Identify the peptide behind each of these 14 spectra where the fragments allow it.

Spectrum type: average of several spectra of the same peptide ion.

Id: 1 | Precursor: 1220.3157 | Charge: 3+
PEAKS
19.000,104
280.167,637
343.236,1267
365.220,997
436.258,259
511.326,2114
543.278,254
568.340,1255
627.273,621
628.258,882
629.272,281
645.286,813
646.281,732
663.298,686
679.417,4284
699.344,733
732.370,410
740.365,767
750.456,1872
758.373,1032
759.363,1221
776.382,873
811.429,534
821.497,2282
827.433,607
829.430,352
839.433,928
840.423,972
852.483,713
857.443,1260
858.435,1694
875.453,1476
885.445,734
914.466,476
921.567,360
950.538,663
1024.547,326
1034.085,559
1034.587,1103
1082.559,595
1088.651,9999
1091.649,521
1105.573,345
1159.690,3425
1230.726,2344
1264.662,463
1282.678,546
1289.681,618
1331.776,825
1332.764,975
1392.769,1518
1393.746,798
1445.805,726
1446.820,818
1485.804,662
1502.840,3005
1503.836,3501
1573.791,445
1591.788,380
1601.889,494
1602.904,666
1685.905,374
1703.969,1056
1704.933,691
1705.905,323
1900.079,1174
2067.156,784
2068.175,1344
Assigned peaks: 343.236 (y3 +PVK); 511.326 (y5 +PA); 679.417 (y7 +PA); 750.456 (y8 +A); 821.497 (y9 +A); 1088.651 (y12 +PAV); 1159.690 (y13 +A); 1230.726 (y14 +A); 1331.776 (y15 +T); 1446.820 (y16 +N[+0.9840]); 1503.836 (y17 +G); 1602.904 (y18 +V); 1703.969 (y19 +T); 852.483 (y19(2+)); 1900.079 (y21 +PV); 950.538 (y21(2+)); 2068.175 (y23 +PA); 1034.587 (y23(2+)); 1392.769 (y31(2+)); 663.298 (b7); 776.382 (b8 +L); 875.453 (b9 +V); 1289.681 (b13); 1591.788 (b17); 1485.804 (y17-H2O); 1685.905 (y19-H2O); 645.286 (b7-H2O); 646.281 (b7-NH3); 758.373 (b8-H2O); 759.363 (b8-NH3); 857.443 (b9-H2O); 858.435 (b9-NH3); 914.466 (b10-H2O); 1573.791 (b17-H2O); 365.220 (internal PAPV); 1332.764 (y15 M+1)
Potential peptides:
#1 TNSSSSVLVGPLFGSSAPAPVTVGN[+0.9840]TAAPAVAAPAPAPVK 90%
Modified residues: deamidation on N25

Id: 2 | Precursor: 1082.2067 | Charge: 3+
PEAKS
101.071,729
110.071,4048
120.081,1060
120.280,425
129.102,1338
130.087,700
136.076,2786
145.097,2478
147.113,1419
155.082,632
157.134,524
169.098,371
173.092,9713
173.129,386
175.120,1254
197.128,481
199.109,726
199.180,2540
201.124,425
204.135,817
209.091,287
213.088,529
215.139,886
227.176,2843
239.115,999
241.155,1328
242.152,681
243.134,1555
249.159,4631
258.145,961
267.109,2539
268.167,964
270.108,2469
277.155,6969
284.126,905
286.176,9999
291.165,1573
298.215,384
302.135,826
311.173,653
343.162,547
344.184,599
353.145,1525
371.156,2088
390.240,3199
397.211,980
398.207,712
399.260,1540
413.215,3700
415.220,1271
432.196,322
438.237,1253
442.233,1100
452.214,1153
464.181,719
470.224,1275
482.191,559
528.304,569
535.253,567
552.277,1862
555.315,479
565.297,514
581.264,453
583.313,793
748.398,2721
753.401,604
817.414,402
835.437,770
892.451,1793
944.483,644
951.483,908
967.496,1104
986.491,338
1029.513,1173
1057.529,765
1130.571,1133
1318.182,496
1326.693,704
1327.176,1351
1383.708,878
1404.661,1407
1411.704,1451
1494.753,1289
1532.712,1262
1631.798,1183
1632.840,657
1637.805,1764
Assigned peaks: 147.113 (y1 +K); 204.135 (y2 +G); 291.165 (y3 +S); 438.237 (y4 +F); 552.277 (y5 +N); 748.398 (y7 +PV); 835.437 (y8 +S); 892.451 (y9 +G); 1029.513 (y10 +H); 1130.571 (y11 +T); 1494.753 (y15); 1631.798 (y16 +H); 173.092 (b2 +TA); 286.176 (b3 +L); 399.260 (b4 +L); 528.304 (b5 +E); 129.102 (y1-H2O); 130.087 (y1-NH3); 535.253 (y5-NH3); 817.414 (y8-H2O); 155.082 (b2-H2O); 268.167 (b3-H2O); 145.097 (a2); 173.129 (internal TV-CO); 197.128 (internal PV); 199.180 (internal LL-CO); 201.124 (internal TV); 215.139 (internal LT); 227.176 (internal LL); 239.115 (internal TH); 243.134 (internal LE); 270.108 (internal PGD); 284.126 (internal EPG); 298.215 (internal ALL); 311.173 (internal PVN); 371.156 (internal PGDT); 397.211 (internal LEPG); 398.207 (internal SPVN); 470.224 (internal PGDTV); 583.313 (internal PGDTVL); 110.071 (immonium H); 120.081 (immonium F)
Potential peptides:
#1 TALLEPGDTVLGM[+15.9949]N[+0.9840]LAHGGHLTHGSPVNFSGK 99%
Modified residues: oxidation on M13 and deamidation on N14

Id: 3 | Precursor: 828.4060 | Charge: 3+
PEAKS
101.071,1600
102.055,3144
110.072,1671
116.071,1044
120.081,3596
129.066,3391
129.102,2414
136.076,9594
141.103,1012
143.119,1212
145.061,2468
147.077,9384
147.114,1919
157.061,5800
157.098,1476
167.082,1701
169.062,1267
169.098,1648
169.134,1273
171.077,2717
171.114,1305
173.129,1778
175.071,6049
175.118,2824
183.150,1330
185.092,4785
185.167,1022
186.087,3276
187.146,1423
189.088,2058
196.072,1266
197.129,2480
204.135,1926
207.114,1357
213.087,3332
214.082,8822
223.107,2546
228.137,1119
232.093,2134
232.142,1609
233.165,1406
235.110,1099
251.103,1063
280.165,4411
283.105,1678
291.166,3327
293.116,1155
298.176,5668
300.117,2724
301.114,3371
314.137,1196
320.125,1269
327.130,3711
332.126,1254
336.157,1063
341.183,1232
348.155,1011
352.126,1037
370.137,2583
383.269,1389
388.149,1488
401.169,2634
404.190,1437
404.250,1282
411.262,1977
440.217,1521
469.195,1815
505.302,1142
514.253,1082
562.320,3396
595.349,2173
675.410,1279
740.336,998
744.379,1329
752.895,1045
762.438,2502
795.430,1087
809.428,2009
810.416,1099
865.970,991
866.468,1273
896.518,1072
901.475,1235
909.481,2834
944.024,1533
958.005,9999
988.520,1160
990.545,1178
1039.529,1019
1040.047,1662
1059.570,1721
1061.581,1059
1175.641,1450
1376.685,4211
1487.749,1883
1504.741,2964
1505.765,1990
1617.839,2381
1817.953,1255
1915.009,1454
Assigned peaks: 147.114 (y1 +K); 204.135 (y2 +G); 291.166 (y3 +S); 404.250 (y4 +L); 505.302 (y5 +T); 562.320 (y6 +G); 675.410 (y7 +L); 762.438 (y8 +S); 990.545 (y10 +DI); 1061.581 (y11 +A); 189.088 (b2 +ST); 129.102 (y1-H2O); 171.077 (b2-H2O); 300.117 (b3-H2O); 401.169 (b4-H2O); 514.253 (b5-H2O); 102.055 (immonium E); 120.081 (immonium F)
Potential peptides:
#1 STETLSFTPDN[+0.9840]IN[+0.9840]ADISLGTLSGK 90%
Modified residues: deamidation on N11 and deamidation on N13

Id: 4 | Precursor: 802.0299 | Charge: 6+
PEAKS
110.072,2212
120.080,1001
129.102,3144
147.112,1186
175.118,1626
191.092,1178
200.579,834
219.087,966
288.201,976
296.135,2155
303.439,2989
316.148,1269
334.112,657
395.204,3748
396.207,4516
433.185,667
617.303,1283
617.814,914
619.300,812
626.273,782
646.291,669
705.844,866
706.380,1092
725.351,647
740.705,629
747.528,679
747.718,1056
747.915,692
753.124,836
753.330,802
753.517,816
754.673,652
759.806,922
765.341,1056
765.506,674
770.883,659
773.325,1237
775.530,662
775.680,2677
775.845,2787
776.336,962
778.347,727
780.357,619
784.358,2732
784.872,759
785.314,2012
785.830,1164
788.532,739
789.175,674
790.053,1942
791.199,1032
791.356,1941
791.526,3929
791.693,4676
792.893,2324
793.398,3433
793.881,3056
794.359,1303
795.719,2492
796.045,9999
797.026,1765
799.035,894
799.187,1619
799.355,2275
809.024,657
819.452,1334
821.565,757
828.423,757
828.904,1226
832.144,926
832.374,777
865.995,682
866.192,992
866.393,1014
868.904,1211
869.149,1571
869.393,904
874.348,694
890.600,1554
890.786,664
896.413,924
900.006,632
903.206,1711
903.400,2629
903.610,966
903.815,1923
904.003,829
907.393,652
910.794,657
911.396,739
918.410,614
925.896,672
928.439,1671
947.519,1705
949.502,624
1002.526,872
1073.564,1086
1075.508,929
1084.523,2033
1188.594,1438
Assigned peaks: 147.112 (y1 +K); 706.380 (y6); 819.452 (y7 +I); 947.519 (y8 +Q); 928.439 (y16(2+)); 619.300 (y16(3+)); 1075.508 (y27(3+)); 775.680 (y38(6+)); 296.135 (b3 +TGH); 874.348 (b7); 129.102 (y1-H2O); 791.356 (precursor-CH4SO(6+)); 799.035 (precursor-H2O(6+)); 799.187 (precursor-NH3(6+)); 110.072 (immonium H); 120.080 (immonium F); 775.845 (y38(6+) M+1); 791.526 (precursor-CH4SO(6+) M+1); 791.693 (precursor-CH4SO(6+) M+2); 799.355 (precursor-NH3(6+) M+1)
Potential peptides:
#1 TGHWDNYKDAM[+15.9949]FTTSSEN[+0.9840]REYC[+57.0215]IKPM[+15.9949]NC[+57.0215]PGHVQIFNQGLK 45%
#2 TGHWDN[+0.9840]YKDAM[+15.9949]FTTSSENREYC[+57.0215]IKPM[+15.9949]NC[+57.0215]PGHVQIFNQGLK 10%
#3 TGHWDNYKDAM[+15.9949]FTTSSENREYC[+57.0215]IKPM[+15.9949]N[+0.9840]C[+57.0215]PGHVQIFNQGLK 5%
The fragments leave the site open.

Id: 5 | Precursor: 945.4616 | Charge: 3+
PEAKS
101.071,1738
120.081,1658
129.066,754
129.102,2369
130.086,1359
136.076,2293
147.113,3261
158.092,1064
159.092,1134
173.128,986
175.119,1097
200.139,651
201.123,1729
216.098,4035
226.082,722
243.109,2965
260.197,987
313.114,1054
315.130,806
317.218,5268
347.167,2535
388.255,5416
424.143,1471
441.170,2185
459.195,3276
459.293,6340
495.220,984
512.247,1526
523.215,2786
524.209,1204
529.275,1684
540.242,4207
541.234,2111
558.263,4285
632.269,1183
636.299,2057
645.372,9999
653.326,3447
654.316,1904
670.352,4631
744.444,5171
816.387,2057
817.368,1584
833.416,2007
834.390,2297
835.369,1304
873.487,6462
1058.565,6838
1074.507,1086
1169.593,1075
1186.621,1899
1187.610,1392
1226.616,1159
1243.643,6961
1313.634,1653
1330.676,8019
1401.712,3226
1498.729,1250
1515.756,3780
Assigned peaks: 147.113 (y1 +K); 260.197 (y2 +L); 317.218 (y3 +G); 388.255 (y4 +A); 459.293 (y5 +A); 645.372 (y6 +W); 744.444 (y7 +V); 873.487 (y8 +E); 1058.565 (y10 +NA); 1186.621 (y11 +Q); 1243.643 (y12 +G); 1330.676 (y13 +S); 1401.712 (y14 +A); 1515.756 (y15 +N); 216.098 (b2 +TN); 129.102 (y1-H2O); 130.086 (y1-NH3); 1169.593 (y11-NH3); 1226.616 (y12-NH3); 1498.729 (y15-NH3); 313.114 (b3-H2O); 441.170 (b4-H2O); 540.242 (b5-H2O); 653.326 (b6-H2O); 654.316 (b6-NH3); 816.387 (b7-H2O); 817.368 (b7-NH3); 129.066 (internal AG); 173.128 (internal SL-CO); 201.123 (internal SL); 243.109 (internal QN); 315.130 (internal NAE); 101.071 (immonium Q); 136.076 (immonium Y); 159.092 (immonium W); 1187.610 (y11 M+1)
Potential peptides:
#1 TNDQVIYGNNSLNASGQNAEVWAAGLK 99%
Modified residues: none

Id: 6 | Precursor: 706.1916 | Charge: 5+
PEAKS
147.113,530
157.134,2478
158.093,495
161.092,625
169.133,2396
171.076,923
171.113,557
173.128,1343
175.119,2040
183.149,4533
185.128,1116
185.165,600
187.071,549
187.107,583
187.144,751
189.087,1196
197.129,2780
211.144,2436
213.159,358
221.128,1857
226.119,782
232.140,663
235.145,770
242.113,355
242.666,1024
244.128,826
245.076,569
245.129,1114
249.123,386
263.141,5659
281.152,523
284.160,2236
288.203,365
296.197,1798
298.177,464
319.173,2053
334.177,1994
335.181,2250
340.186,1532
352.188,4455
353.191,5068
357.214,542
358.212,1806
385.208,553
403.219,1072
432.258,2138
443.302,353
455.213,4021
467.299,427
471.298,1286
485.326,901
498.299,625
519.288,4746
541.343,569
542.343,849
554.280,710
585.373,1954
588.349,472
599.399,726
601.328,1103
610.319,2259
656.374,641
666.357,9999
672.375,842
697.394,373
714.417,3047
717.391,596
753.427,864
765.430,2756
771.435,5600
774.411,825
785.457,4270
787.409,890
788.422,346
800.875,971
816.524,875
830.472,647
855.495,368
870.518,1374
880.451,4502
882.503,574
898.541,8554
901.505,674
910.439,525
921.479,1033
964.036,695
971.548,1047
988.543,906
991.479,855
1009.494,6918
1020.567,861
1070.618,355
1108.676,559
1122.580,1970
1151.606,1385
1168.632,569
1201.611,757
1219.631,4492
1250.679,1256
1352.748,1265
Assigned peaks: 175.119 (y1 +R); 288.203 (y2 +I); 242.666 (y4(2+) +PV); 585.373 (y5 +T); 714.417 (y6 +E); 771.435 (y7 +G); 971.548 (y9 +TV); 1070.618 (y10 +V); 189.087 (b2 +ST); 403.219 (b4 +LT); 158.093 (y1-NH3); 467.299 (y4-NH3); 697.394 (y6-NH3); 753.427 (y7-H2O); 171.076 (b2-H2O); 284.160 (b3-H2O); 385.208 (b4-H2O); 161.092 (a2); 226.119 (internal GSV-H2O); 244.128 (internal GSV); 296.197 (internal PVV); 298.177 (internal TPV); 357.214 (internal VTVG)
Potential peptides:
#1 STLTPVVISN[+0.9840]MDEIKELIKLSGSVTVGETPVIR 90%
Modified residues: deamidation on N10

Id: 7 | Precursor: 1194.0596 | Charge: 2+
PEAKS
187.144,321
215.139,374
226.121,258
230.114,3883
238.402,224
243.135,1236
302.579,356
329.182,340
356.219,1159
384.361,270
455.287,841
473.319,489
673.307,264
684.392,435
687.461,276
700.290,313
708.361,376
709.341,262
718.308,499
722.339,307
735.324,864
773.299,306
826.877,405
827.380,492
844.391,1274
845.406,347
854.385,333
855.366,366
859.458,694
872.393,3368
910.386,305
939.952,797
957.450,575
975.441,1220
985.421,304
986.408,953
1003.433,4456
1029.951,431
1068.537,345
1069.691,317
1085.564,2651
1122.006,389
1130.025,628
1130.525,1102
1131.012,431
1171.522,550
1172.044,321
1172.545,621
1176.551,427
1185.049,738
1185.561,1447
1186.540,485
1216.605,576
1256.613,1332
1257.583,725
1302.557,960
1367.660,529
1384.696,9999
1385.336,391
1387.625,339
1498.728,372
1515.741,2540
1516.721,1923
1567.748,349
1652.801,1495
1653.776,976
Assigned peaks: 473.319 (y4); 859.458 (y8); 1085.564 (y10 +PE); 1216.605 (y11 +M); 1384.696 (y13 +PA); 1515.741 (y14 +M); 1652.801 (y15 +H); 826.877 (y15(2+)); 1029.951 (y18(2+) +ENY); 215.139 (b2 +TL); 329.182 (b3 +N); 735.324 (b6 +ENY); 872.393 (b7 +H); 1003.433 (b8 +M); 1171.522 (b10 +PA); 1302.557 (b11 +M); 700.290 (b12(2+) +P); 986.408 (b18(2+)); 1068.537 (y10-NH3); 1367.660 (y13-NH3); 1498.728 (y14-NH3); 718.308 (b6-NH3); 854.385 (b7-H2O); 855.366 (b7-NH3); 985.421 (b8-H2O); 187.144 (a2); 844.391 (a7); 975.441 (a8); 1185.049 (precursor-H2O(2+)); 1185.561 (precursor-NH3(2+)); 827.380 (y15(2+) M+1); 845.406 (a7 M+1); 1172.545 (b10 M+1); 1516.721 (y14 M+1)
Potential peptides:
#1 TLNENYHMPAMPEGAEEGIRK 99%
Modified residues: none

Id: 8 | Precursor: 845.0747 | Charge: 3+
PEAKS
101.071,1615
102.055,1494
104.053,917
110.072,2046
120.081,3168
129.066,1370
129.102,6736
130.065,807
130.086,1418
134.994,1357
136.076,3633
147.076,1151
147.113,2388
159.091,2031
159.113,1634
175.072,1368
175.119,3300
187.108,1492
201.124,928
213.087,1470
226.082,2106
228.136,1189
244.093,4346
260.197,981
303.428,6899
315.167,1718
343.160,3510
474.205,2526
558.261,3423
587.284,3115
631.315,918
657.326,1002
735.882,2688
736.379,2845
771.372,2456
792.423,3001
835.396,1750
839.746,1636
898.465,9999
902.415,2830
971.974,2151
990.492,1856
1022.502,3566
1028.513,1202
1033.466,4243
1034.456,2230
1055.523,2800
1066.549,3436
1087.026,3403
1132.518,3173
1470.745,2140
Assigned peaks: 175.119 (y1 +R); 558.261 (y5); 657.326 (y6 +V); 771.372 (y7 +N); 902.415 (y8 +M); 1033.466 (y9 +M); 1132.518 (y10 +V); 1470.745 (y13 +PLK); 735.882 (y13(2+)); 792.423 (y14(2+) +L); 898.465 (y16(2+) +PD); 971.974 (y17(2+) +M[+15.9949]); 1022.502 (y18(2+) +T); 1087.026 (y19(2+) +E); 175.072 (b2 +SS); 990.492 (y18-CH4SO(2+)); 244.093 (b3-H2O); 343.160 (b4-H2O); 147.076 (a2); 159.113 (internal SV-CO); 187.108 (internal SV); 213.087 (internal PD); 102.055 (immonium E); 104.053 (immonium M); 736.379 (y13(2+) M+1); 1034.456 (y9 M+1)
Potential peptides:
#1 SSSVETM[+15.9949]PDLPLKVMMNVGNPDR 99%
Modified residues: oxidation on M7

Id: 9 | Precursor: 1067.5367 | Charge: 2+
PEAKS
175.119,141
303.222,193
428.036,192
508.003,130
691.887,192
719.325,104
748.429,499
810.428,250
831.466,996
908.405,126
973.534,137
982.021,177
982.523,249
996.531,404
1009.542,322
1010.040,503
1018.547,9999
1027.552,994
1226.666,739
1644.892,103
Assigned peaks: 175.119 (y1 +R); 719.325 (y8); 1226.666 (y13); 691.887 (y14(2+) +R); 748.429 (y15(2+) +L); 908.405 (b7); 831.466 (y17-H3PO4(2+)); 810.428 (b7-H3PO4); 1018.547 (precursor-H3PO4(2+))
Potential peptides:
#1 TLC[+57.0215]PS[+79.9663]LRPVVIVGGGGQMGR 85%
#2 T[+79.9663]LC[+57.0215]PSLRPVVIVGGGGQMGR 5%
The fragments leave the site open.
Modified residues: carbamidomethylation on C3 and phosphorylation on S5

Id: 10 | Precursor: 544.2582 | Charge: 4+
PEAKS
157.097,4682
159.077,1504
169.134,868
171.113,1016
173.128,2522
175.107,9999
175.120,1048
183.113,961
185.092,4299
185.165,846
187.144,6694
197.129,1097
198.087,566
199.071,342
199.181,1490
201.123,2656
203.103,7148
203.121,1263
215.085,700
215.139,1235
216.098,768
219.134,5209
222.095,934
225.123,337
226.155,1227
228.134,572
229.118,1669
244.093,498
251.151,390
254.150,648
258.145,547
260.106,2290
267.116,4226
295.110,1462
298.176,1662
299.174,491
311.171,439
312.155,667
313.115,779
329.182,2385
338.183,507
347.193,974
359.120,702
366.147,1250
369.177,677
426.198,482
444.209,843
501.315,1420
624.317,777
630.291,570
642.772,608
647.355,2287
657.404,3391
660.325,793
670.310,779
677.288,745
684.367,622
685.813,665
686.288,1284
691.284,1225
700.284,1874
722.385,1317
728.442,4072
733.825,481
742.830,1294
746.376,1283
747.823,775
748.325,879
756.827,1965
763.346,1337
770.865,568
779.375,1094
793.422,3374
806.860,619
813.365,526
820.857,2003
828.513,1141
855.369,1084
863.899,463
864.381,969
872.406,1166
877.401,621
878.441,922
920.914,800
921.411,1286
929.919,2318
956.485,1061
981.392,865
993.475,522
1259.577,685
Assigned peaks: 219.134 (y2 +SL); 347.193 (y3 +Q); 299.174 (y5(2+) +HI); 684.367 (y6 +S); 878.441 (y8 +GH); 993.475 (y9 +D); 1259.577 (y11 +HE); 630.291 (y11(2+)); 779.375 (y14(2+) +GLQ); 872.406 (y16(2+) +GE); 929.919 (y17(2+) +N[+0.9840]); 203.103 (b2 +TT); 201.123 (y2-H2O); 329.182 (y3-H2O); 685.813 (y12-NH3(2+)); 770.865 (y14-NH3(2+)); 863.899 (y16-NH3(2+)); 920.914 (y17-H2O(2+)); 921.411 (y17-NH3(2+)); 185.092 (b2-H2O); 298.176 (b3-H2O); 175.107 (a2); 244.093 (internal GEG); 338.183 (internal SHI); 359.120 (internal N[+0.9840]GEG)
Potential peptides:
#1 TTLN[+0.9840]GEGLQHEDGHSHIQSL 99%
Modified residues: deamidation on N4

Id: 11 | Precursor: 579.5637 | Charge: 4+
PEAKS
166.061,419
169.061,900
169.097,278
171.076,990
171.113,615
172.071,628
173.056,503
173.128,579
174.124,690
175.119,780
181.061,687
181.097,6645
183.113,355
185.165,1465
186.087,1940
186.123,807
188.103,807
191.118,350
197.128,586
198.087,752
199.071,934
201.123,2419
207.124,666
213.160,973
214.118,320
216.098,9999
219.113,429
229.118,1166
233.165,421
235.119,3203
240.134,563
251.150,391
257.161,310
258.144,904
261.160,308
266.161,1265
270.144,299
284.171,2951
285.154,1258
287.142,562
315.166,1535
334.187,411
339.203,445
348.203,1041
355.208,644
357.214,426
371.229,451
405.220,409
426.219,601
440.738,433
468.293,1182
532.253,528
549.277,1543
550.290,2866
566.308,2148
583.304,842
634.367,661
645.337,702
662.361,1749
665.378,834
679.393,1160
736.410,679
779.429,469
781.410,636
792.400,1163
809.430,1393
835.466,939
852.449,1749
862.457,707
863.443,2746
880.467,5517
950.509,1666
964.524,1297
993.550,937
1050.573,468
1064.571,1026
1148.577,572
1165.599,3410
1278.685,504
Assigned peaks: 216.098 (b2 +TN); 315.166 (b3 +V); 549.277 (b5 +PH); 662.361 (b6 +I); 809.430 (b7 +F); 405.220 (b7(2+)); 880.467 (b8 +A); 440.738 (b8(2+)); 993.550 (b9 +I); 1050.573 (b10 +G); 1165.599 (b11 +D); 583.304 (b11(2+)); 1278.685 (b12 +I); 186.123 (y2-H2O); 198.087 (b2-H2O); 199.071 (b2-NH3); 532.253 (b5-NH3); 645.337 (b6-NH3); 792.400 (b7-NH3); 862.457 (b8-H2O); 863.443 (b8-NH3); 1148.577 (b11-NH3); 188.103 (a2); 634.367 (a6); 285.154 (internal VGQ); 334.187 (internal VPH); 348.203 (internal PHI); 566.308 (internal PHIFA); 679.393 (internal PHIFAI)
Potential peptides:
#1 TNVPHIFAIGDIVGQPMLAHKG 90%
Modified residues: none

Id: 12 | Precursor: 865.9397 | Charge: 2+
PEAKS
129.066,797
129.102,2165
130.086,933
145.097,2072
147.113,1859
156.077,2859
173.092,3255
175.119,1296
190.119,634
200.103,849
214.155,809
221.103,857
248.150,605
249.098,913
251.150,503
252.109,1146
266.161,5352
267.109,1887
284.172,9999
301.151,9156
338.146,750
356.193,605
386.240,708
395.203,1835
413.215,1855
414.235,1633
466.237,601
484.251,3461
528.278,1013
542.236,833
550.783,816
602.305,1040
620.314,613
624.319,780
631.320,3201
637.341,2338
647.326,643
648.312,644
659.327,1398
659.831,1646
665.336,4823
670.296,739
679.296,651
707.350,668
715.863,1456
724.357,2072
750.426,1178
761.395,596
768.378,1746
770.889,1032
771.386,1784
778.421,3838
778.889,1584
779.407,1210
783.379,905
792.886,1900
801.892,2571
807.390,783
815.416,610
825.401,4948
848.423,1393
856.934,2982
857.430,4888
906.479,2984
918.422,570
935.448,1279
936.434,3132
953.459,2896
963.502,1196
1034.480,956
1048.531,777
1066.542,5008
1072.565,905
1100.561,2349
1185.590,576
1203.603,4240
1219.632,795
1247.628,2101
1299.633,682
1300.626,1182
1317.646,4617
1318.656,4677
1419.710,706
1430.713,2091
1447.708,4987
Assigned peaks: 147.113 (y1 +K); 284.172 (y2 +H); 413.215 (y3 +E); 484.251 (y4 +A); 631.320 (y5 +F); 768.378 (y6 +H); 825.401 (y7 +G); 953.459 (y8 +Q); 1066.542 (y9 +L); 1203.603 (y10 +H); 602.305 (y10(2+)); 1317.646 (y11 +N); 659.327 (y11(2+)); 715.863 (y12(2+) +I); 815.416 (y14(2+) +AQ); 173.092 (b2 +TA); 301.151 (b3 +Q); 414.235 (b4 +I); 528.278 (b5 +N); 665.336 (b6 +H); 778.421 (b7 +L); 906.479 (b8 +Q); 963.502 (b9 +G); 1100.561 (b10 +H); 550.783 (b10(2+)); 1247.628 (b11 +F); 624.319 (b11(2+)); 1318.656 (b12 +A); 659.831 (b12(2+)); 1447.708 (b13 +E); 724.357 (b13(2+)); 792.886 (b14(2+) +H); 129.102 (y1-H2O); 130.086 (y1-NH3); 266.161 (y2-H2O); 395.203 (y3-H2O); 466.237 (y4-H2O); 807.390 (y7-H2O); 935.448 (y8-H2O); 936.434 (y8-NH3); 1048.531 (y9-H2O); 1185.590 (y10-H2O); 1299.633 (y11-H2O); 707.350 (y12-NH3(2+)); 770.889 (y13-H2O(2+)); 771.386 (y13-NH3(2+)); 647.326 (b6-H2O); 648.312 (b6-NH3); 761.395 (b7-NH3); 145.097 (a2); 386.240 (a4); 637.341 (a6); 750.426 (a7); 1072.565 (a10); 1219.632 (a11); 1419.710 (a13); 856.934 (precursor-H2O(2+)); 857.430 (precursor-NH3(2+)); 200.103 (internal AQ); 249.098 (internal EH-H2O); 251.150 (internal HL); 252.109 (internal NH); 267.109 (internal EH); 338.146 (internal AEH); 356.193 (internal QIN)
Potential peptides:
#1 TAQINHLQGHFAEHK 99%
Modified residues: none

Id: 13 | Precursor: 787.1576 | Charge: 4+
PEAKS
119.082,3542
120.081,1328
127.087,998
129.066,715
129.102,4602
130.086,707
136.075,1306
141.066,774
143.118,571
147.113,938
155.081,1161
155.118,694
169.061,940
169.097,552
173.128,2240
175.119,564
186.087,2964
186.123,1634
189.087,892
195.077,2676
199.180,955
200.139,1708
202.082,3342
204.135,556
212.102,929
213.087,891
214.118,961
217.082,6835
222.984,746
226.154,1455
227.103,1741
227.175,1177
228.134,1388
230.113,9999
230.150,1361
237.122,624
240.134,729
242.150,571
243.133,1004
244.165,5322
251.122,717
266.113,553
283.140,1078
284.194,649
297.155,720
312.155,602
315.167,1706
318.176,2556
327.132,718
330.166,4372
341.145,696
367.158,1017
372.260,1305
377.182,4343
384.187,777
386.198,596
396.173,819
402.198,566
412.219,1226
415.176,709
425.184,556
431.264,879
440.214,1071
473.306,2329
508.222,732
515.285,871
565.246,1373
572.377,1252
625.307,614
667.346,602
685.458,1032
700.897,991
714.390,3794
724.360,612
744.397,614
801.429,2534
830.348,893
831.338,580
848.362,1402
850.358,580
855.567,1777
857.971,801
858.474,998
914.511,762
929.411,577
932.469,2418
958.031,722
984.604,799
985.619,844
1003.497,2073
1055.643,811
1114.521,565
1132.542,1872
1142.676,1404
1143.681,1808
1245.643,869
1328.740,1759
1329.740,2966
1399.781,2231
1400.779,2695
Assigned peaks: 147.113 (y1 +K); 244.165 (y2 +P); 372.260 (y3 +K); 473.306 (y4 +T); 572.377 (y5 +V); 685.458 (y6 +L); 855.567 (y8 +GL); 984.604 (y9 +E); 1055.643 (y10 +A); 1142.676 (y11 +S); 1328.740 (y13 +GE); 1399.781 (y14 +A); 857.971 (y17(2+) +SN[+0.9840]I); 914.511 (y18(2+) +L); 958.031 (y19(2+) +S); 230.113 (b2 +TQ); 377.182 (b3 +F); 508.222 (b4 +M); 565.246 (b5 +G); 848.362 (b8 +PEG); 129.102 (y1-H2O); 130.086 (y1-NH3); 226.154 (y2-H2O); 212.102 (b2-H2O); 213.087 (b2-NH3); 830.348 (b8-H2O); 831.338 (b8-NH3); 929.411 (b9-H2O); 228.134 (internal GVA); 242.150 (internal IAG); 284.194 (internal GLL); 341.145 (internal GPEG); 120.081 (immonium F); 858.474 (y17(2+) M+1); 985.619 (y9 M+1); 1143.681 (y11 M+1); 1400.779 (y14 M+1)
Potential peptides:
#1 TQFMGPEGVANVSLSN[+0.9840]IAGESAEGLLVTKPK 98%
Modified residues: deamidation on N16

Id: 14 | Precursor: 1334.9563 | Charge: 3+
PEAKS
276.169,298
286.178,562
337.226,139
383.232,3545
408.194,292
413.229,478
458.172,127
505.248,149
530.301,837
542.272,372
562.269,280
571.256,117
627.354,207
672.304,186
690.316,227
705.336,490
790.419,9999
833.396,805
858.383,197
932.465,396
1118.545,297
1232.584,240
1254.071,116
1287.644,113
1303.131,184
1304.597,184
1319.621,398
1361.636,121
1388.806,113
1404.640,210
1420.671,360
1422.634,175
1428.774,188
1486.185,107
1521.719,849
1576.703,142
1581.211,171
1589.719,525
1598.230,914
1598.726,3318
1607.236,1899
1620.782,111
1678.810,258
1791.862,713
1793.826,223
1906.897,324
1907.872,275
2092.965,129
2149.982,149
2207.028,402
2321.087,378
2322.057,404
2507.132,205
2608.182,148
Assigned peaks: 276.169 (y2 +TR); 413.229 (y3 +H); 542.272 (y4 +E); 705.336 (y5 +Y); 833.396 (y6 +Q); 932.465 (y7 +V); 1118.545 (y8 +W); 1232.584 (y9 +N); 1319.621 (y10 +S); 1420.671 (y11 +T); 1521.719 (y12 +T); 1620.782 (y13 +V); 1791.862 (y15 +NG); 1906.897 (y16 +D); 2092.965 (y17 +W); 2149.982 (y18 +G); 2507.132 (y21 +WNG); 1254.071 (y21(2+)); 2608.182 (y22 +T); 1304.597 (y22(2+)); 408.194 (y6-H2O(2+)); 286.178 (internal ALT); 1907.872 (y16 M+1)
Potential peptides:
#1 TN[+0.9840]RLYRQN[+0.9840]YALTWNGGWDNGVTTSNWVQYEHTR 60%
#2 TN[+0.9840]RLYRQNYALTWN[+0.9840]GGWDNGVTTSNWVQYEHTR 20%
#3 TNRLYRQN[+0.9840]YALTWN[+0.9840]GGWDNGVTTSNWVQYEHTR 15%
The fragments leave the site open.

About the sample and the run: The biological source of the sample is Escherichia coli. These are HCD spectra.